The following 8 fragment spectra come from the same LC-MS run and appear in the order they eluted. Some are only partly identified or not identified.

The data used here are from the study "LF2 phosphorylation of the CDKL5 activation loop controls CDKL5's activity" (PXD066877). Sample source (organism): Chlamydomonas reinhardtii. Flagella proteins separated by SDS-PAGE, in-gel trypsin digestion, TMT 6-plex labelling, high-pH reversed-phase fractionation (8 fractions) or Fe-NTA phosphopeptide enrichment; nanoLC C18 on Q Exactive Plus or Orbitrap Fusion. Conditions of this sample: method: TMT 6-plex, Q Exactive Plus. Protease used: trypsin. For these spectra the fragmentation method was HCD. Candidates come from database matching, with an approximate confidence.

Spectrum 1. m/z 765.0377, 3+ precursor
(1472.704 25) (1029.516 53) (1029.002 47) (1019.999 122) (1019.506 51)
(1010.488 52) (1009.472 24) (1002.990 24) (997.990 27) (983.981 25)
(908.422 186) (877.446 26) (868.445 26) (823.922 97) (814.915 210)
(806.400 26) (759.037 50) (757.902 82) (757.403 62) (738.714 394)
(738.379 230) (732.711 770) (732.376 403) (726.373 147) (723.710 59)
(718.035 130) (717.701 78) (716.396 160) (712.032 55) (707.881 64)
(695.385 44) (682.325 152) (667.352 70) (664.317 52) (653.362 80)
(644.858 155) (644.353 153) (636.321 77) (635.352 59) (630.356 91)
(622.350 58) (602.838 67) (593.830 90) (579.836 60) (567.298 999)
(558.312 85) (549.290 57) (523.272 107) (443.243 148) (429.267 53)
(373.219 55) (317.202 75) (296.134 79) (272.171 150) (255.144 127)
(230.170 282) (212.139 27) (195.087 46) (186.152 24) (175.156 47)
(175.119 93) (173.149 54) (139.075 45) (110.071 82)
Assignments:
mz,ion
175.12,y1
272.17,y2
373.22,y3
567.30,y5
682.33,y6
908.42,y8
1009.47,y9
317.20,b1
806.40,b12^2+
255.14,y2-NH3
549.29,y5-H2O
664.32,y6-H2O
443.24,b3-H2O
429.27,b5-H2O^2+
558.31,b8-H3PO4^2+
593.83,b9-H3PO4^2+
644.35,b10-H3PO4^2+
757.40,b12-H3PO4^2+
814.92,b13-H3PO4^2+
732.38,prec-H3PO4^3+
759.04,prec-H2O^3+
195.09,int GH
296.13,int GHT
110.07,imm(H)
230.17,whole tag
644.86,b10-H3PO4^2+ isotope
732.71,prec-H3PO4^3+ isotope
757.90,b12-H3PO4^2+ isotope
Possible peptides:
#1 [+229.1629]-SGSGK[+229.1629]S[+79.9663]GNATPEN[+0.9840]GHTPR (0.90)
Modifications: a TMT 6/10/11-plex tag on the N-terminus, a TMT 6/10/11-plex tag on K5, phosphorylation on S6 and deamidation on N13
Theoretical neutral mass: 2292.0901 Da
Precursor mass error: +0.5 ppm
Bonds covered: 8 of 17
Measured neutral mass: 2292.091 Da

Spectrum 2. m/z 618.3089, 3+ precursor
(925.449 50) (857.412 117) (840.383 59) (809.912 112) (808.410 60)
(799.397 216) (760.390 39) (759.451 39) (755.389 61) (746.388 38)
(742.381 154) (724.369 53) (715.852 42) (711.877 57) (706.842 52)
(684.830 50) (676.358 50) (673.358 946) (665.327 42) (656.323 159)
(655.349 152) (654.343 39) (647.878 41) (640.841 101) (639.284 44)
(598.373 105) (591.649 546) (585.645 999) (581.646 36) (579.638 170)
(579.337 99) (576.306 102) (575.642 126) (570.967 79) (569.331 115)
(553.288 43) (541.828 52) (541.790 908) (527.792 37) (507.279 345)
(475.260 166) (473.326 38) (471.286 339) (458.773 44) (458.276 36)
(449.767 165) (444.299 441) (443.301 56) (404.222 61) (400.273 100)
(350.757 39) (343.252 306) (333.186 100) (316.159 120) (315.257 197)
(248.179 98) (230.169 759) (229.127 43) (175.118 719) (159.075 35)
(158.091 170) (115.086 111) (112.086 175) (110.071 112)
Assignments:
mz,ion
175.12,y1
333.19,y3
404.22,y4
475.26,y5
576.31,y6
673.36,y7
343.25,b1
444.30,b2
598.37,b4
449.77,b7^2+
507.28,b8^2+
158.09,y1-NH3
229.13,y2-NH3
316.16,y3-NH3
655.35,y7-H2O
742.38,y8-H3PO4
857.41,y9-H3PO4
656.32,y14-H3PO4^2+
706.84,y15-H3PO4^2+
541.79,b9-H3PO4^2+
640.84,b11-H3PO4^2+
676.36,b12-H3PO4^2+
711.88,b13-H3PO4^2+
755.39,b14-H3PO4^2+
315.26,a1
585.65,prec-H3PO4^3+
159.08,int AS
112.09,imm(R-NH3)
230.17,whole tag
Possible peptides:
#1 [+229.1629]-LTPGSGRDS[+79.9663]PTAASAR (0.99)
Modifications: a TMT 6/10/11-plex tag on the N-terminus and phosphorylation on S9
Theoretical neutral mass: 1851.9043 Da
Precursor mass error: +0.3 ppm
Bonds covered: 11 of 15
Measured neutral mass: 1851.905 Da

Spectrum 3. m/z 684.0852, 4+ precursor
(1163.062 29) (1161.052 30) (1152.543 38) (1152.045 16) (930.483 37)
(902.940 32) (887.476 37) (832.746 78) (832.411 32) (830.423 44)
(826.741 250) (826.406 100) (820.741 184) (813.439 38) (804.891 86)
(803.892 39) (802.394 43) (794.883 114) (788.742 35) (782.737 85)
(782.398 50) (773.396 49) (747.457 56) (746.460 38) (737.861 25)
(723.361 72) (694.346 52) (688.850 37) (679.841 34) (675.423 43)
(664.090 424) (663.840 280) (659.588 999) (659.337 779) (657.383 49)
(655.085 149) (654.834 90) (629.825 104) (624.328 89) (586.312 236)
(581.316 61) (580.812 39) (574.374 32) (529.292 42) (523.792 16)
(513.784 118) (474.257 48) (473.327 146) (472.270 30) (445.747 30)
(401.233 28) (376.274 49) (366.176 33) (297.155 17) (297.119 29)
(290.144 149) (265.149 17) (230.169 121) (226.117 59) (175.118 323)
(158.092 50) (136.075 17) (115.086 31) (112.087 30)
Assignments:
mz,ion
175.12,y1
290.14,y2
445.75,y6^2+
474.26,y7^2+
523.79,y8^2+
580.81,y10^2+
624.33,y11^2+
688.85,y12^2+
401.23,b3
472.27,b4
529.29,b5
586.31,b6
813.44,b8
513.78,b10^2+
158.09,y1-NH3
930.48,y7-NH3
679.84,y12-H2O^2+
723.36,y13-H3PO4^2+
804.89,y14-H3PO4^2+
629.83,b12-H3PO4^2+
694.35,b13-H3PO4^2+
737.86,b14-H3PO4^2+
794.88,b16-H3PO4^2+
659.34,prec-H3PO4^4+
112.09,imm(R-NH3)
136.08,imm(Y)
230.17,whole tag
581.32,y10^2+ isotope
659.59,prec-H3PO4^4+ isotope
Possible peptides:
#1 [+229.1629]-GGGAGGVQGRYS[+79.9663]ESGGVGGGK[+229.1629]EDR as its M+1 isotope (0.99)
Modifications: a TMT 6/10/11-plex tag on the N-terminus, phosphorylation on S12 and a TMT 6/10/11-plex tag on K21
Theoretical neutral mass: 2731.3081 Da
Bonds covered: 14 of 23
Measured neutral mass: 2732.312 Da (M+1 peak)

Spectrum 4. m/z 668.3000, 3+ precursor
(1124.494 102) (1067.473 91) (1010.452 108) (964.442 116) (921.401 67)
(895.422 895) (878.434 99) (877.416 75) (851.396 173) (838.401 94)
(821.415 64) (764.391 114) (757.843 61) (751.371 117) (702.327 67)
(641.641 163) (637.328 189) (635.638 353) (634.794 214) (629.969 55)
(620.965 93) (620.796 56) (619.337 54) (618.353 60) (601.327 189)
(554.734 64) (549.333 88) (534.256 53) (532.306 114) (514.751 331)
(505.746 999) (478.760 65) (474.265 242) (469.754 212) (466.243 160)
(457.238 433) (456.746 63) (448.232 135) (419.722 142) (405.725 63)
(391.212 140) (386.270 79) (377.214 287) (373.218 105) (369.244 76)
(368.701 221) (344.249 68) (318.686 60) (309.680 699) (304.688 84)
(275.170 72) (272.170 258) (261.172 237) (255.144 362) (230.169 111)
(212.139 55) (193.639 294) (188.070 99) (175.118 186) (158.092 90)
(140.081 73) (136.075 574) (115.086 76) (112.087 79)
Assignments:
mz,ion
175.12,y1
272.17,y2
373.22,y3
474.27,y4
637.33,y5
751.37,y6
838.40,y7
895.42,y8
1010.45,y9
1067.47,y10
1124.49,y11
386.27,b1
193.64,b1^2+
549.33,b2
275.17,b2^2+
554.73,b7^2+
158.09,y1-NH3
255.14,y2-NH3
457.24,y4-NH3
877.42,y8-H2O
532.31,b2-NH3
618.35,b3-H3PO4
309.68,b3-H3PO4^2+
391.21,b4-H3PO4^2+
419.72,b5-H3PO4^2+
448.23,b6-H3PO4^2+
505.75,b7-H3PO4^2+
534.26,b8-H3PO4^2+
634.79,b10-H3PO4^2+
635.64,prec-H3PO4^3+
112.09,imm(R-NH3)
136.08,imm(Y)
230.17,whole tag
Possible peptides:
#1 [+229.1629]-RYS[+79.9663]YGGN[+0.9840]GSNYTTPR (0.90)
Modifications: a TMT 6/10/11-plex tag on the N-terminus, phosphorylation on S3 and deamidation on N7
Theoretical neutral mass: 2001.8785 Da
Precursor mass error: -0.2 ppm
Bonds covered: 13 of 14
Measured neutral mass: 2001.878 Da

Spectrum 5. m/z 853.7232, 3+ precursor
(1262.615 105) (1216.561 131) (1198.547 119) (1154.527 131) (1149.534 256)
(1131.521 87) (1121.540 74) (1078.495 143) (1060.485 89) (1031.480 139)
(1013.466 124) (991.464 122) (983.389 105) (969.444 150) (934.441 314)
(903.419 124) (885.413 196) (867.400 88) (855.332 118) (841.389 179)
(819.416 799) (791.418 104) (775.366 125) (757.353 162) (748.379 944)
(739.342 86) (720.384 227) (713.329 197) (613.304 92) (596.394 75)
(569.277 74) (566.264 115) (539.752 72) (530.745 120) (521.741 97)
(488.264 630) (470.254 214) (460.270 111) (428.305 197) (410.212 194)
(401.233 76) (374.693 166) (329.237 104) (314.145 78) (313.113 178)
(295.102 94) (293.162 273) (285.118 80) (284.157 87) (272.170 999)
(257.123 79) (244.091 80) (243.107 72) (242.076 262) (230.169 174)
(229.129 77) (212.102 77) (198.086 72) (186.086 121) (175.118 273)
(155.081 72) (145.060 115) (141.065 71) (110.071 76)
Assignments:
mz,ion
175.12,y1
272.17,y2
775.37,y9
903.42,y11
1031.48,y13
1216.56,y16
401.23,b3
488.26,b4
748.38,b6
819.42,b7
934.44,b8
991.46,b9
613.30,y7-H2O
757.35,y9-H2O
885.41,y11-H2O
1013.47,y13-H2O
1198.55,y16-H2O
470.25,b4-H2O
1060.49,b10-H3PO4
1131.52,b11-H3PO4
460.27,a4
720.38,a6
791.42,a7
145.06,int GS
186.09,int GGA
243.11,int GGAG
244.09,int AN[+0.9840]G
257.12,int GAGA
230.17,whole tag
Possible peptides:
#1 [+229.1629]-GGGSPYAN[+0.9840]GS[+79.9663]ALGGAGAGAGSGGGTSPR as its M+1 isotope (0.90)
Modifications: a TMT 6/10/11-plex tag on the N-terminus, deamidation on N8 and phosphorylation on S10
Theoretical neutral mass: 2557.1397 Da
Bonds covered: 12 of 27
Measured neutral mass: 2558.148 Da (M+1 peak)

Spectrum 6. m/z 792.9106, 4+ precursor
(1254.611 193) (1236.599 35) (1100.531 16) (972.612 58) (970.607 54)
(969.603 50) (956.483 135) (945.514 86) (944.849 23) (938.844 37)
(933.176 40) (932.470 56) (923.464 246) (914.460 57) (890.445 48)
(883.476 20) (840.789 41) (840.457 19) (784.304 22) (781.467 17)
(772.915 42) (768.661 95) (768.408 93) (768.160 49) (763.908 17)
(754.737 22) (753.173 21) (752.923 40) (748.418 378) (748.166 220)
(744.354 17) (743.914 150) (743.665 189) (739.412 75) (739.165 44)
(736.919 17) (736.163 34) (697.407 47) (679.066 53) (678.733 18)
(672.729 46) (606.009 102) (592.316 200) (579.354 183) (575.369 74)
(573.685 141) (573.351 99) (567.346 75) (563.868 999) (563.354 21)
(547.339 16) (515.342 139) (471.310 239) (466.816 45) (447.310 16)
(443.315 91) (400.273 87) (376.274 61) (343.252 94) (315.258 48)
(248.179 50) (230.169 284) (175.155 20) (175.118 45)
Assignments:
mz,ion
376.27,y1
447.31,y2
575.37,y4
466.82,y5^2+
515.34,y6^2+
563.87,y7^2+
606.01,y13^3+
343.25,b1
400.27,b2
471.31,b3
697.41,b5
956.48,b8
1100.53,b10
1254.61,b12-H3PO4
315.26,a1
443.32,a3
768.16,prec-H3PO4^4+
230.17,whole tag
768.41,prec-H3PO4^4+ isotope
768.66,prec-H3PO4^4+ 2nd isotope
Possible peptides:
#1 [+229.1629]-LGAPEGSDGSAT[+79.9663]PPRAST[+79.9663]PPK[+229.1629]GAAK[+229.1629] as its M+1 isotope (0.65)
#2 [+229.1629]-LGAPEGSDGSAT[+79.9663]PPRAS[+79.9663]TPPK[+229.1629]GAAK[+229.1629] as its M+1 isotope (0.15)
#3 [+229.1629]-LGAPEGSDGSATPPRAS[+79.9663]T[+79.9663]PPK[+229.1629]GAAK[+229.1629] as its M+1 isotope (0.10)
The peaks do not settle the modification site.
Measured neutral mass: 3167.613 Da (M+1 peak)

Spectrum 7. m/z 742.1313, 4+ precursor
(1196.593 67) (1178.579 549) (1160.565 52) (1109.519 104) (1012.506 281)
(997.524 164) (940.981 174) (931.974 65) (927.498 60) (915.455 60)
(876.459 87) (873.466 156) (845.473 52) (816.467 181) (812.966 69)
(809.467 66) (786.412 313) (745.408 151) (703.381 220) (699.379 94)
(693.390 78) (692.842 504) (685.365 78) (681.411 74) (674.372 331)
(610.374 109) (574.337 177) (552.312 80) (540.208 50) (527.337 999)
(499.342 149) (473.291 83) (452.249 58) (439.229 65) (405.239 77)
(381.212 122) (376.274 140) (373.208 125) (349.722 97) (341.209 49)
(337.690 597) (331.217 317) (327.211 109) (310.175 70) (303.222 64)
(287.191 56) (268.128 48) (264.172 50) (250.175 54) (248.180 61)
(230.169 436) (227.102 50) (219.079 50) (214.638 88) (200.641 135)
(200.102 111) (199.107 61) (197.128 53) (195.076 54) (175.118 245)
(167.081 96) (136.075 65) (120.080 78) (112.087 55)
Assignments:
mz,ion
175.12,y1
439.23,y3
552.31,y4
699.38,y5
786.41,y6
915.46,y7
1012.51,y8
331.22,b1
527.34,b3
674.37,b4
745.41,b5
873.47,b6
1178.58,y10-H3PO4
876.46,y13-H3PO4^2+
940.98,y14-H3PO4^2+
997.52,y15-H3PO4^2+
610.37,b4-CH4SO
681.41,b5-CH4SO
809.47,b6-CH4SO
303.22,a1
499.34,a3
845.47,a6
197.13,int PV
199.11,int PE-CO
200.10,int AQ
219.08,int M[+15.9949]A
227.10,int PE
473.29,int K[+229.1629]D
574.34,int TK[+229.1629]D
703.38,int ETK[+229.1629]D
112.09,imm(R-NH3)
120.08,imm(F)
136.08,imm(Y)
230.17,whole tag
Possible peptides:
#1 [+229.1629]-TPVM[+15.9949]AQLETK[+229.1629]DPS[+79.9663]PESFIYTR as its M+1 isotope (0.85)
Modifications: a TMT 6/10/11-plex tag on the N-terminus, oxidation on M4, a TMT 6/10/11-plex tag on K10 and phosphorylation on S13
Theoretical neutral mass: 2963.4757 Da
Bonds covered: 12 of 20
Measured neutral mass: 2964.496 Da (M+1 peak)

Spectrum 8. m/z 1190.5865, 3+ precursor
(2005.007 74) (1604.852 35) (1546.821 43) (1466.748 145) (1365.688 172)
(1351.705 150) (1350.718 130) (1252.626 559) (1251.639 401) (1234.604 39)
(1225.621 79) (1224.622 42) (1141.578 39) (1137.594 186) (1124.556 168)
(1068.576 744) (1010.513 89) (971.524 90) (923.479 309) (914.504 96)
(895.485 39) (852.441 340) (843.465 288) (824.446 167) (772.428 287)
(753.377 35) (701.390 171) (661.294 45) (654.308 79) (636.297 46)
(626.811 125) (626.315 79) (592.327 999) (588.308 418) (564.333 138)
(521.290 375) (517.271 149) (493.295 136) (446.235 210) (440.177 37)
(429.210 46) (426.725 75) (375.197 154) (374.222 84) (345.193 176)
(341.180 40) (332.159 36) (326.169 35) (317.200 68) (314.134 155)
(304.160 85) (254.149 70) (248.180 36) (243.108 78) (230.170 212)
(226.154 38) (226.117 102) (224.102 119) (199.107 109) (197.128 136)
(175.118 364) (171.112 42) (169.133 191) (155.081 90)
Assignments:
mz,ion
175.12,y1
304.16,y2
375.20,y3
446.24,y4
517.27,y5
588.31,y6
701.39,y7
772.43,y8
843.47,y9
914.50,y10
971.52,y11
1068.58,y12
317.20,b1
374.22,b2
521.29,b3
592.33,b4
852.44,b6
923.48,b7
1010.51,b8
1124.56,b9
1365.69,b11
1466.75,b12
429.21,y4-NH3
1137.59,y13-H3PO4
1251.64,y14-H3PO4
1350.72,y15-H3PO4
1546.82,y17-H3PO4
1234.60,b10-H2O
493.30,a3
564.33,a4
824.45,a6
895.49,a7
155.08,int GP
169.13,int PV-CO
171.11,int TP-CO
197.13,int PV
199.11,int TP
226.12,int PGA
243.11,int NQ
254.15,int GPV
314.13,int PTD
332.16,int APY
341.18,int SGPV
661.29,int PYASNQ
230.17,whole tag
Possible peptides:
#1 [+229.1629]-SGFAPYASNQITPTDSGPVVNS[+79.9663]PGAAAIAAAAER as its M+2 isotope (0.99)
Modifications: a TMT 6/10/11-plex tag on the N-terminus and phosphorylation on S22
Theoretical neutral mass: 3566.7245 Da
Bonds covered: 22 of 33
Measured neutral mass: 3568.738 Da (M+2 peak)